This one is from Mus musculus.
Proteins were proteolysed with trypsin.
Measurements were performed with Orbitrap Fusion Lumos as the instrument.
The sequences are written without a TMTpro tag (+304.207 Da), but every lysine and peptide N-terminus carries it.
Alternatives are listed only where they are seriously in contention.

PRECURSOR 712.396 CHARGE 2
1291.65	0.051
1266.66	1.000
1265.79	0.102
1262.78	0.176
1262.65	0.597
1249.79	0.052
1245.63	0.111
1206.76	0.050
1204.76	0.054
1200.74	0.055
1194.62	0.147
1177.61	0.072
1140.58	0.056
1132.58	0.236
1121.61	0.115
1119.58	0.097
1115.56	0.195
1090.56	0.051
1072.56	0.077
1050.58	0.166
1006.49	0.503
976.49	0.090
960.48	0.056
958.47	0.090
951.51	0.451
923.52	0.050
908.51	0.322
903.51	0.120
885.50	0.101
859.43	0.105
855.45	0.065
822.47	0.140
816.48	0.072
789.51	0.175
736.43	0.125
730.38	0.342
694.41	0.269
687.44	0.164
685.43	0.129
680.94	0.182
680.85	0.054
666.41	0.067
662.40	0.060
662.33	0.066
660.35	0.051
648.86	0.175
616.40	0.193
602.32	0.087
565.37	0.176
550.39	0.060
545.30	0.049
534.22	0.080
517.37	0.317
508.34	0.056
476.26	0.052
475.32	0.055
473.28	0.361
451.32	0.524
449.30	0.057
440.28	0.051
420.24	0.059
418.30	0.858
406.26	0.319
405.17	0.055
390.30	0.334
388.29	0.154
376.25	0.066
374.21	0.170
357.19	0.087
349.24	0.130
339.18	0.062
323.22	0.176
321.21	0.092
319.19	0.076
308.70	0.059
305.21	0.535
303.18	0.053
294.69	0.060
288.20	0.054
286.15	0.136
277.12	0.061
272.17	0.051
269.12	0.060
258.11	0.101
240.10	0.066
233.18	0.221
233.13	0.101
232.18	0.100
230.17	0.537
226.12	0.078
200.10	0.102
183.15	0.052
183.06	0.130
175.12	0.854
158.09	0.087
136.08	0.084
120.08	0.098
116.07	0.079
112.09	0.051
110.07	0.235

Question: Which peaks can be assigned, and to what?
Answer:
- 418.30: b1
- 175.12: y1
- 305.21: intact tag
- 1006.49: y8
- 951.51: b5
- 473.28: y4
- 730.38: y6
- 390.30: a1
- 694.41: b3
- 565.37: b2
- 374.21: y3
- 1050.58: b6
- 822.47: b4
- 286.15: y2-NH3
- 1121.61: b7
- 859.43: y7
- 120.08: Imm-F
- 602.32: y5
- 158.09: y1-NH3
- 357.19: y3-NH3
- 534.22: FEQE internal
- 666.41: a3
- 405.17: FEQ internal
- 303.18: y2
- 112.09: Imm-R-NH3
- 923.52: a5

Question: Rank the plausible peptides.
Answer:
1. LFEQEVAQR (near certain)

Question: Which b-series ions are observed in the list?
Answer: b1, b2, b3, b4, b5, b6 and b7.